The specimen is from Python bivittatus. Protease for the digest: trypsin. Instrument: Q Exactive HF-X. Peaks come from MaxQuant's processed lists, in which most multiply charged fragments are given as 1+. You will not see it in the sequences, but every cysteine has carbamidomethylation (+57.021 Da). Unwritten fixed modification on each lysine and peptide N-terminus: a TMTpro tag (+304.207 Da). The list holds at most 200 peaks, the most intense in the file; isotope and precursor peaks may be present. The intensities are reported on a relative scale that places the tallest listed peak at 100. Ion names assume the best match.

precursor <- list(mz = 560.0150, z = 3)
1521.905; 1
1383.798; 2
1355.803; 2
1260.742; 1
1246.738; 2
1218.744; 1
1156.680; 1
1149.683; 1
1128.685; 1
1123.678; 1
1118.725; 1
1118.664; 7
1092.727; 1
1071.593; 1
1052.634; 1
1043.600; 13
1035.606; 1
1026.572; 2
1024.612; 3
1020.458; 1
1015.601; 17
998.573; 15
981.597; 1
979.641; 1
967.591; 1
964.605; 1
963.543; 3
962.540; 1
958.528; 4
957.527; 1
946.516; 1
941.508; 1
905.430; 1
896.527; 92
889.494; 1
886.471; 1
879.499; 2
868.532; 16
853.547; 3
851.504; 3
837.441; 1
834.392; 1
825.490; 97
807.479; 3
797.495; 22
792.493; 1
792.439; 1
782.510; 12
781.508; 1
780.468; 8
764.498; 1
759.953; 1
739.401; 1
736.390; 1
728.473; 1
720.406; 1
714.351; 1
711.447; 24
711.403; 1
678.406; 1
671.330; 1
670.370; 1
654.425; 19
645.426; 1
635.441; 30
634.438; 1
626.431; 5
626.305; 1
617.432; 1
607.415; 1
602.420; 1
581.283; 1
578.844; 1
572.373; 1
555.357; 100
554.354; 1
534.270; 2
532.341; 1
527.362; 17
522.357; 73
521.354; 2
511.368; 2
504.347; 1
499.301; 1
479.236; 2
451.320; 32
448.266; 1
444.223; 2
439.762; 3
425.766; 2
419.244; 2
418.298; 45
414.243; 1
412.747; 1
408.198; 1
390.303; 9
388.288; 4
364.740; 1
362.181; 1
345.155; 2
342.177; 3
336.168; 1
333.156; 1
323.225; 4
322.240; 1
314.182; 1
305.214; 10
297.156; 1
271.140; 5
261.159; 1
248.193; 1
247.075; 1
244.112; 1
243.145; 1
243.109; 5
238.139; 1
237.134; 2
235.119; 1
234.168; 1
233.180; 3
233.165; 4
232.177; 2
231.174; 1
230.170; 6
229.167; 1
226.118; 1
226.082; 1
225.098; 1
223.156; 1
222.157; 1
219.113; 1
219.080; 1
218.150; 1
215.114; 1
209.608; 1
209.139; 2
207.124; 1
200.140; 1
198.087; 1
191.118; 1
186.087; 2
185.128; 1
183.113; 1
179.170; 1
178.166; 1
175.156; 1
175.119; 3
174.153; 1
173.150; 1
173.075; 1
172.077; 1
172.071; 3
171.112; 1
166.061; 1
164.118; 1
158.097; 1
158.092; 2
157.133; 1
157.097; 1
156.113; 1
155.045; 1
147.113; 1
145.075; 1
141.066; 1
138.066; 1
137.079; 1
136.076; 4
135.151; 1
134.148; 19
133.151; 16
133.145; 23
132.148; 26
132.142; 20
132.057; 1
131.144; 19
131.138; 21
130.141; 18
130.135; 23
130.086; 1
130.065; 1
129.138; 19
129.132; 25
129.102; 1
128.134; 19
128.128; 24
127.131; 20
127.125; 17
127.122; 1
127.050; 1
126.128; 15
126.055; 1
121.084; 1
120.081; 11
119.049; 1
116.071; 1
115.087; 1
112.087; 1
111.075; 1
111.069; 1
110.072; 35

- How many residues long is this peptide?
  A total of 10 residues.

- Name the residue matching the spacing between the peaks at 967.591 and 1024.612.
  The match is glycine (G): gap 57.021, residue mass 57.021.

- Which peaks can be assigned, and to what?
  110.072 -> H immonium, 111.075 -> H immonium M+1, 120.081 -> F immonium, 121.084 -> F immonium M+1, 126.128 -> reporter ion, 127.122 -> reporter ion, 127.125 -> reporter ion, 127.131 -> reporter ion, 128.128 -> reporter ion, 128.134 -> reporter ion, 129.102 -> internal VG-CO, 129.132 -> reporter ion, 129.138 -> reporter ion, 130.135 -> reporter ion, 130.141 -> reporter ion, 131.138 -> reporter ion, 131.144 -> reporter ion, 132.142 -> reporter ion, 132.148 -> reporter ion, 133.145 -> reporter ion, 133.151 -> reporter ion, 134.148 -> reporter ion, 135.151 -> reporter ion, 157.097 -> internal VG, 157.133 -> internal IA-CO, 158.092 -> internal NA-CO, 172.071 -> internal GN, 173.075 -> internal GN M+1, 185.128 -> internal IA, 186.087 -> internal NA, 191.118 -> internal AF-CO, 209.139 -> internal HV-CO, 219.113 -> internal AF, 233.165 -> internal FI-CO, 234.168 -> internal FI-CO M+1, 237.134 -> internal HV, 238.139 -> internal HV M+1, 243.109 -> internal GNA, 244.112 -> internal GNA M+1, 261.159 -> internal FI, 271.140 -> internal VGN, 305.214 -> cleaved tag, 333.156 -> internal NAF, 342.177 -> internal VGNA, 390.303 -> a1, 408.198 -> internal HVGN, 418.298 -> b1, 439.762 -> b6-H2O^2, 451.320 -> y1, 504.347 -> y2-H2O, 522.357 -> y2, 527.362 -> a2, 555.357 -> b2, 578.844 -> b8^2, 617.432 -> y3-H2O, 626.431 -> a3, 635.441 -> y3, 654.425 -> b3, 711.447 -> b4, 764.498 -> y4-H2O, 782.510 -> y4, 797.495 -> a5, 807.479 -> b5-H2O, 825.490 -> b5, 853.547 -> y5, 868.532 -> a6, 879.499 -> b6-NH3, 896.527 -> b6, 967.591 -> y6, 1015.601 -> a7, 1024.612 -> y7, 1026.572 -> b7-NH3, 1043.600 -> b7, 1123.678 -> y8, 1128.685 -> a8, 1156.680 -> b8, 1260.742 -> y9

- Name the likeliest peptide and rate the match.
  IHVGNAFIAK
Confidence: 0.99

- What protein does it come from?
  Dual specificity protein phosphatase (DUSP3, A0A9F2QC40), residues 36 to 45.

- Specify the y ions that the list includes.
  y1, y2, y3, y4, y5, y6, y7, y8 and y9.

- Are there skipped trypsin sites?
  None were missed.

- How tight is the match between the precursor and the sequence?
  The theoretical value, m/z 560.0147, yields a relative error of +0.5 ppm.